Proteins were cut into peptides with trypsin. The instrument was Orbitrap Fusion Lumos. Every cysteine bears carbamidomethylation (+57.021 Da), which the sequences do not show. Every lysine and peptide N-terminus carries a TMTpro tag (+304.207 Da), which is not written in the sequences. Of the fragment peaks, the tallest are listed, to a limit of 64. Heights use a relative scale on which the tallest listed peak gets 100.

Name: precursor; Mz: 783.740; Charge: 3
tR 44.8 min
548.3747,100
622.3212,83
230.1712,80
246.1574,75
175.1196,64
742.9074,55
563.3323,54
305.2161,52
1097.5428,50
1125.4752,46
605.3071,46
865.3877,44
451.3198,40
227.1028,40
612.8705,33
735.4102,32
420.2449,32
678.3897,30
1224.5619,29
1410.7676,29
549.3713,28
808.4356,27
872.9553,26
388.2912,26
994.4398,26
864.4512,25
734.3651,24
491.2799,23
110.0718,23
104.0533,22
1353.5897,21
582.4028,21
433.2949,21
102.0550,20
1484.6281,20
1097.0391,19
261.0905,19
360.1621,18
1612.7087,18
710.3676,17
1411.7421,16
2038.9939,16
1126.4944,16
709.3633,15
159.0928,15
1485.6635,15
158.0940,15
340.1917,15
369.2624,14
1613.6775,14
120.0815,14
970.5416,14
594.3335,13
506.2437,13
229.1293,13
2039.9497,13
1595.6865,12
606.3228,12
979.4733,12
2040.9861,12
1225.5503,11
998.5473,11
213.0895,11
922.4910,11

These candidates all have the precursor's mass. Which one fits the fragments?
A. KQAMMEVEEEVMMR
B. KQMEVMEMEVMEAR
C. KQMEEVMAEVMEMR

Pick B, KQMEVMEMEVMEAR. b and y ions matched to peaks: 5 for A, 20 for B and 10 for C.

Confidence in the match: 99%
Interpreted peaks: immonium E at 102.0550, immonium M at 104.0533, y1-NH3 at 158.0940, y1 at 175.1196, y2-NH3 at 229.1293, y2 at 246.1574, int. ME at 261.0905, tag ion at 305.2161, int. MEV at 360.1621, b1 2+ at 369.2624, b2 2+ at 433.2949, y4 at 506.2437, b4 2+ at 563.3323, y5 at 605.3071, b5 2+ at 612.8705, b6 2+ at 678.3897, b7 2+ at 742.9074, b8 2+ at 808.4356, b9-NH3 2+ at 864.4512, y7 at 865.3877, b9 2+ at 872.9553, b10 2+ at 922.4910, y8 at 994.4398, y9 at 1125.4752, y10 at 1224.5619, y11 at 1353.5897, y12 at 1484.6281, y13-NH3 at 1595.6865, y13 at 1612.7087